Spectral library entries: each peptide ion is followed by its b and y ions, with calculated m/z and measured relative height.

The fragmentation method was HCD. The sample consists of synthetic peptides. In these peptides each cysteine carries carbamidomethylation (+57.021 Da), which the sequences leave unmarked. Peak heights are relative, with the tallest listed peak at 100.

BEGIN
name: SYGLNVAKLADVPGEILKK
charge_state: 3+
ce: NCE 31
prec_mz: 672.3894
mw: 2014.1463
m/z|INTENSITY|label
147.113|7|y1
251.103|25|b2
275.208|4|y2
308.124|36|b3
388.292|6|y3
392.750|49|y7(2+)
421.208|13|b4
442.284|6|y8(2+)
499.798|1|y9(2+)
501.376|4|y4
535.316|1|y10(2+)
566.803|4|b11(2+)
591.858|1|y11(2+)
616.338|1|b12(2+)
630.419|2|y5
687.440|9|y6
757.896|2|b15(2+)
784.493|100|y7
797.980|33|y15(2+)
833.452|5|b8
854.522|5|y16(2+)
883.033|65|y17(2+)
946.536|3|b9
998.588|16|y9
1017.573|3|b10
1069.625|21|y10
1132.600|10|b11
1182.709|12|y11
1231.668|4|b12
END

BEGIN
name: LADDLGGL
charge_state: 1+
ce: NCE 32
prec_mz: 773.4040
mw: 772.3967
m/z|INTENSITY|label
132.102|7|y1
185.128|34|b2
189.123|10|y2
246.145|16|y3
300.155|26|b3
359.229|10|y4
415.182|100|b4
474.256|3|y5
528.266|14|b5
585.288|8|b6
642.309|11|b7
660.320|4|y7
END

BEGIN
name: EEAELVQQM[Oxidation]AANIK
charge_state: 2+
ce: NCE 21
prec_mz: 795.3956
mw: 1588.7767
m/z|INTENSITY|label
147.113|19|y1
259.092|8|b2
260.197|18|y2
330.130|11|b3
374.240|29|y3
445.277|17|y4
459.172|21|b4
460.237|3|y8(2+)
509.771|3|y9(2+)
516.314|14|y5
566.313|7|y10(2+)
572.256|31|b5
630.834|8|y11(2+)
663.349|21|y6
666.353|20|y12(2+)
671.325|39|b6
730.874|1|y13(2+)
791.408|41|y7
799.383|13|b7
919.467|100|y8
927.442|6|b8
1018.535|57|y9
1074.477|6|b9
1131.619|27|y10
1145.514|7|b10
1216.551|11|b11
1260.662|9|y11
1330.594|8|b12
1331.699|7|y12
1443.678|11|b13
END

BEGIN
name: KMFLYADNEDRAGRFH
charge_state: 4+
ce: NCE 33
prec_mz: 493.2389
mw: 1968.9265
m/z|INTENSITY|label
156.077|30|y1
248.474|3|y6(3+)
260.143|6|b2
286.816|2|y7(3+)
303.145|6|y2
367.844|1|y9(3+)
372.207|26|y6(2+)
406.187|1|y10(3+)
407.211|21|b3
429.720|16|y7(2+)
494.241|13|y8(2+)
516.268|4|y4
520.295|55|b4
551.263|62|y9(2+)
556.758|5|b9(2+)
587.305|6|y5
608.776|86|y10(2+)
614.271|7|b10(2+)
644.295|100|y11(2+)
683.359|16|b5
725.827|31|y12(2+)
754.396|2|b6
782.369|7|y13(2+)
855.903|2|y14(2+)
869.423|1|b7
END

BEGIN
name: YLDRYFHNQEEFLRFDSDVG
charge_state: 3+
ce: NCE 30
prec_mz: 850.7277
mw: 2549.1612
m/z|INTENSITY|label
175.108|27|y2
277.155|4|b2
392.182|4|b3
498.240|38|b7(2+)
548.283|11|b4
555.262|69|b8(2+)
619.291|44|b9(2+)
683.812|42|b10(2+)
711.346|7|b5
748.334|29|b11(2+)
795.363|16|y7
821.868|13|b12(2+)
846.884|7|y14(2+)
858.414|44|b6
878.410|4|b13(2+)
908.447|16|y8
956.460|4|b14(2+)
995.473|38|b7
1055.516|22|y9
1080.001|4|y17(2+)
1087.508|11|b16(2+)
1109.516|11|b8
1131.024|4|b17(2+)
1137.514|7|y18(2+)
1184.558|27|y10
1188.538|100|b18(2+)
1313.601|22|y11
1441.659|9|y12
1555.702|7|y13
END

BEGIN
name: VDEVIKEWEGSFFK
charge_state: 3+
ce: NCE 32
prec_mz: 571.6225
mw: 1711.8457
m/z|INTENSITY|label
147.113|23|y1
215.103|80|b2
294.181|35|y2
344.145|83|b3
441.250|14|y3
443.214|6|b4
528.282|9|y4
556.298|2|b5
579.285|63|y9(2+)
585.303|53|y5
635.827|45|y10(2+)
685.361|25|y11(2+)
714.346|36|y6
749.882|54|y12(2+)
807.396|100|y13(2+)
813.435|5|b7
900.425|49|y7
999.515|1|b8
1029.468|75|y8
1157.563|49|y9
1270.647|17|y10
1272.611|2|b11
1369.715|2|y11
END

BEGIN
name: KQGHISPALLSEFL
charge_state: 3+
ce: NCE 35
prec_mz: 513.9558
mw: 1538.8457
m/z|INTENSITY|label
132.102|83|y1
279.170|57|y2
326.182|5|b6(2+)
374.709|24|b7(2+)
410.227|61|b8(2+)
451.241|9|b4
466.769|100|b9(2+)
523.311|50|b10(2+)
564.325|13|b5
566.827|20|b11(2+)
631.349|13|b12(2+)
651.357|19|b6
819.447|28|b8
932.531|46|b9
1045.615|9|b10
1132.647|3|b11
1261.690|4|b12
END

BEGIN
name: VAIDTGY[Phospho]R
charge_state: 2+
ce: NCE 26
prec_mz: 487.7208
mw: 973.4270
m/z|INTENSITY|label
171.113|53|b2
175.119|2|y1
284.197|7|b3
288.613|1|y4(2+)
399.224|6|b4
402.668|24|y6(2+)
418.149|1|y2
438.187|4|y7(2+)
475.170|20|y3
500.271|1|b5
576.218|54|y4
691.245|100|y5
804.329|81|y6
875.366|32|y7
END

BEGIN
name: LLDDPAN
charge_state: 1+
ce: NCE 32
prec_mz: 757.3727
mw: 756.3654
m/z|INTENSITY|label
133.061|4|y1
204.098|11|y2
227.175|15|b2
301.151|100|y3
342.202|7|b3
416.178|11|y4
457.229|15|b4
531.205|1|y5
554.282|5|b5
625.319|7|b6
644.289|2|y6
END

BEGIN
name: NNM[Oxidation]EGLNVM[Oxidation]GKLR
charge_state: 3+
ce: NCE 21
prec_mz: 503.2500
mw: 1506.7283
m/z|INTENSITY|label
229.093|17|b2
417.237|8|y7(2+)
502.289|67|y9(2+)
566.811|67|y10(2+)
640.328|100|y11(2+)
697.350|8|y12(2+)
END

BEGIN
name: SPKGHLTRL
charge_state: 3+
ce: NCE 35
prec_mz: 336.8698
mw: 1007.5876
m/z|INTENSITY|label
132.102|1|y1
157.097|18|b3(2+)
185.092|6|b2
254.137|3|b5(2+)
288.203|6|y2
320.200|31|y5(2+)
348.711|18|y6(2+)
370.208|2|b4
389.251|100|y3
412.759|36|y7(2+)
461.285|6|y8(2+)
502.335|74|y4
507.267|7|b5
639.394|15|y5
696.415|61|y6
824.510|11|y7
END

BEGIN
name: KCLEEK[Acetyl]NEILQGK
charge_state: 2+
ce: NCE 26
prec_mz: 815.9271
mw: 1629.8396
m/z|INTENSITY|label
147.113|39|y1
204.134|100|y2
289.133|43|b2
332.193|84|y3
402.217|9|b3
445.277|90|y4
531.260|13|b4
537.250|18|b8(2+)
558.361|36|y5
650.334|12|b10(2+)
660.302|11|b5
687.404|18|y6
751.880|49|y12(2+)
801.446|34|y7
830.408|33|b6
971.552|41|y8
1073.493|45|b8
1100.595|68|y9
1186.577|95|b9
1229.637|49|y10
1299.661|89|b10
1342.721|78|y11
1427.720|64|b11
1502.752|53|y12
END